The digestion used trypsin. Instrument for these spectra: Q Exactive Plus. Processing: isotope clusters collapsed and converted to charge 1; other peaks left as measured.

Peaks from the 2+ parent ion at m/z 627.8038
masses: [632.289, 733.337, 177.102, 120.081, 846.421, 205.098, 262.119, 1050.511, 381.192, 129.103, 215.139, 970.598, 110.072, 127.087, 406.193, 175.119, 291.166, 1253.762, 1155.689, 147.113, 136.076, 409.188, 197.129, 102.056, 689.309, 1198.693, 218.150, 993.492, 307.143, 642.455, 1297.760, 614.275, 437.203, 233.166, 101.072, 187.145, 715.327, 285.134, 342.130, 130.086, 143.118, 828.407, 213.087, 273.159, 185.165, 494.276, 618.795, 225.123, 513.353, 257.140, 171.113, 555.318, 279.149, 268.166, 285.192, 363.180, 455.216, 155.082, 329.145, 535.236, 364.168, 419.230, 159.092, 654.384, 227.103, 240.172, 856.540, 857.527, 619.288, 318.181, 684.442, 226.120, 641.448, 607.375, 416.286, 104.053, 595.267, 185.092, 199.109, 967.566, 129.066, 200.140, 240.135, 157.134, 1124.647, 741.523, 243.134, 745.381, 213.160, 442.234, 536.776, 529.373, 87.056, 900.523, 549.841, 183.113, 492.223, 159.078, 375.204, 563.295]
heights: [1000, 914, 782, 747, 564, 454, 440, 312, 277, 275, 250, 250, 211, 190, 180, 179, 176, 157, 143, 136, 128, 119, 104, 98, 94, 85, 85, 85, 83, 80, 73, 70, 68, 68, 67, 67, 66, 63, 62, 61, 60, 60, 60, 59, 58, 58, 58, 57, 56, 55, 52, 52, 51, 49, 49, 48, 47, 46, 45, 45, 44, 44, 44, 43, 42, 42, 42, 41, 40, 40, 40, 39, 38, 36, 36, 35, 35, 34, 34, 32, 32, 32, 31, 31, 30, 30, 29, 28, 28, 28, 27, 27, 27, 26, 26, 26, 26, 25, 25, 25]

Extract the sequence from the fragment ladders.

Charge 2+ and m/z 627.8038 put the neutral mass of the precursor at 1253.593 Da.

y series from the C-terminal end, starting value H2O + H+ (19.018):
y1 147.113: +128.095 = K
y3 291.166: +144.053 = a gap (could be G + S, in either order)
y4 406.193: +115.027 = D
y5 535.236: +129.043 = E
y6 632.289: +97.053 = P
y7 733.337: +101.048 = T
y8 846.421: +113.084 = L/I
y9 993.492: +147.071 = F
y10 1050.511: +57.019 = G
From the last y ion to the intact peptide (MH+): 204.09 = a gap (could be F + G, in either order)

b ladder, starting at 1.007 for a proton, read from the N-terminus:
b2 205.098: +204.091 = a gap (could be F + G, in either order)
b3 262.119: +57.021 = G
b4 409.188: +147.069 = F

Sequence with mass gaps: [204.091]GFLTPED[144.053]K. Each L may be isoleucine.

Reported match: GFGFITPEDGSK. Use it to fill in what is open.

GF weighs 204.090, for the gap of 204.091.
GS weighs 144.053, for the gap of 144.053.
Peptide mass: 1253.593 Da (calculated).

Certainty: 0.99
Fragment matches: 102.056 = imm(E), 120.081 = imm(F), 129.103 = y1-H2O, 130.086 = y1-NH3, 147.113 = y1, 171.113 = internal TP-CO, 177.102 = a2, 187.145 = internal IT-CO, 197.129 = internal IT-H2O, 199.109 = internal TP, 205.098 = b2, 215.139 = internal IT, 227.103 = internal PE, 262.119 = b3, 273.159 = y3-H2O, 291.166 = y3, 318.181 = internal GFI, 342.130 = internal PED, 381.192 = a4, 406.193 = y4, 409.188 = b4, 419.230 = internal GFIT, 535.236 = y5, 614.275 = y6-H2O, 618.795 = precursor-H2O²⁺, 619.288 = precursor-NH3²⁺, 632.289 = y6, 715.327 = y7-H2O, 733.337 = y7, 828.407 = y8-H2O, 846.421 = y8, 993.492 = y9, 1050.511 = y10